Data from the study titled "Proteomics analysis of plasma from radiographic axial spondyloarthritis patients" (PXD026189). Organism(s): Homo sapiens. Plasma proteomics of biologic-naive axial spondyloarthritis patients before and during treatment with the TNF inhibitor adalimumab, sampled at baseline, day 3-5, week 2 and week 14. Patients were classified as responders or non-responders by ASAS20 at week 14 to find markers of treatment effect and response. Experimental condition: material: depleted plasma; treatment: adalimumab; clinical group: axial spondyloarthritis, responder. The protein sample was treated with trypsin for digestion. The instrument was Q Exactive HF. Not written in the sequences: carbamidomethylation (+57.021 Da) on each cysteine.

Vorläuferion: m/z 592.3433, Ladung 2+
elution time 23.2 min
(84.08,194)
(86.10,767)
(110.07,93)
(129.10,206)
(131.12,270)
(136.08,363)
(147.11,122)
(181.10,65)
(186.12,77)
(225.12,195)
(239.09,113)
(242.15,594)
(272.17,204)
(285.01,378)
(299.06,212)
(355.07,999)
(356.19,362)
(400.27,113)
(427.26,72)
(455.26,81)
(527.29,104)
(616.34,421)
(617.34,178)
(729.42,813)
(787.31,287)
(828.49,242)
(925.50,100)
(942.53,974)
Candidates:
1. IQNVLSEKPR	high, 99%
PTMs: none; Chemical formula: C51H90N16O16; Error: -0.0 ppm; Bonds covered: 6 of 9; Source protein: Serum paraoxonase/lactonase 3 (PON3, Q15166); Location: 306-315; Taxon: Homo sapiens
Matched peaks: {"942.53": "y8", "729.42": "y6", "86.10": "imm(L/I)", "242.15": "b2", "616.34": "y5", "356.19": "b3", "828.49": "y7", "272.17": "y2", "225.12": "b2-NH3", "84.08": "imm(K-NH3)", "400.27": "y3", "527.29": "y9-NH3++", "925.50": "y8-NH3", "455.26": "b4", "427.26": "a4"}